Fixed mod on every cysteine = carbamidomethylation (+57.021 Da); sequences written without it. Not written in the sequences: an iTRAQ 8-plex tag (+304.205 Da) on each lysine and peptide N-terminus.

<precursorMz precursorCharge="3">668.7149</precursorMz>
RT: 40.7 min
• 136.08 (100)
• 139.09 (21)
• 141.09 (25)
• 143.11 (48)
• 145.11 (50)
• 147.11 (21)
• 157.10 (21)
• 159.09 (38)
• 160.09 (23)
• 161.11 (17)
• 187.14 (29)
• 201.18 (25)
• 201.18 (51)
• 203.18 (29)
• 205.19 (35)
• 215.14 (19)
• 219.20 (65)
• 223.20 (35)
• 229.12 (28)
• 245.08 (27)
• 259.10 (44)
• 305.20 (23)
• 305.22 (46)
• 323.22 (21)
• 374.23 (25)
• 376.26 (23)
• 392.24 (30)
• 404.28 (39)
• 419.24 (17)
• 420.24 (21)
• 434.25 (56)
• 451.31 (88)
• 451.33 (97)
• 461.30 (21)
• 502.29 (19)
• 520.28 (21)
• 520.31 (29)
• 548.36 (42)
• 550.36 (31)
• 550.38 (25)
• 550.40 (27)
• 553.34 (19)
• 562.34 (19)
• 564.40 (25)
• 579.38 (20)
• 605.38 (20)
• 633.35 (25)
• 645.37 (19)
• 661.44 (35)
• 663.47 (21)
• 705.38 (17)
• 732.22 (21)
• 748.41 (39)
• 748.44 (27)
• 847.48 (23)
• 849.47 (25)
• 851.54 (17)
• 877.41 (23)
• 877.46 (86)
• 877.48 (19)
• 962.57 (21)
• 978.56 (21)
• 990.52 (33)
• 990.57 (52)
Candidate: SQIDELYSTIKV
Estimated probability: 0.99
PTMs: only the fixed ones; Molecular formula: C76[13C]14H150N20[15N]2O28; Calculated mass: 2003.1400 Da; Bonds covered: 8 of 11; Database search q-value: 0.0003; Protein match: Long-chain-fatty-acid--CoA ligase (ACSL1, A0ABI7X0R7); Protein's organism: Felis catus; Observed mass: 2003.123 Da; Residues whose order the peaks leave open: I3-D4, S8-T9, K11-V12
Peaks accounted for: {"Imm-Y": 136.08, "b1": 392.24, "b2-H2O": 502.29, "b2": 520.31, "y2": 550.38, "a3": 605.38, "y3": 663.47, "b4": 748.41, "y5": 851.54, "b5": 877.46, "b6": 990.52}

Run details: The biological material was derived from Felis catus. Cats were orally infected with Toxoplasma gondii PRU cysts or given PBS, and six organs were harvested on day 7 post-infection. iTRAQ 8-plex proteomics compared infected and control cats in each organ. Sample details: time: 7 days post-infection. Proteolytic enzyme: trypsin. Instrument of acquisition: TripleTOF 5600.